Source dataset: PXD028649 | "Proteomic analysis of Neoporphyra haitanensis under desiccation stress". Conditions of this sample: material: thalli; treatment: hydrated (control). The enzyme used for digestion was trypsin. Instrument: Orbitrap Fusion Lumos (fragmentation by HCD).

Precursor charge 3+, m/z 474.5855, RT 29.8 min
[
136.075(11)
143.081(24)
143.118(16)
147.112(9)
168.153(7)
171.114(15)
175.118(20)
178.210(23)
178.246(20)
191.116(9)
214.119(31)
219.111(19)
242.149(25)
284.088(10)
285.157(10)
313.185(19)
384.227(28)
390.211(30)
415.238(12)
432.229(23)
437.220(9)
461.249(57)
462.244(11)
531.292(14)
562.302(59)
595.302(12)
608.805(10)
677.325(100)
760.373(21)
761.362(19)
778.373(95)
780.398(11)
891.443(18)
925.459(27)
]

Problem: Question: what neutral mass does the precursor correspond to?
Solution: 1420.735 Da. Working: subtract the proton mass 1.00728 from the m/z, then multiply by 3.

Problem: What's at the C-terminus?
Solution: Arginine, written R.

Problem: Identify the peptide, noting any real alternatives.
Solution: {"AAAVAFITN(deam)TASQR": 0.99}

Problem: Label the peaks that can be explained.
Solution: 143.081 = b(2), 143.118 = AV-CO internal, 171.114 = AV internal, 175.118 = y(1), 191.116 = AF-CO internal, 214.119 = b(3), 219.111 = AF internal, 242.149 = AAV internal, 313.185 = b(4), 384.227 = b(5), 390.211 = y(3), 437.220 = y(8)-H2O++, 461.249 = y(4), 531.292 = b(6), 562.302 = y(5), 677.325 = y(6), 760.373 = y(7)-H2O, 778.373 = y(7), 891.443 = y(8)

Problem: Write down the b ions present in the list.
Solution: b2, b3, b4, b5 and b6.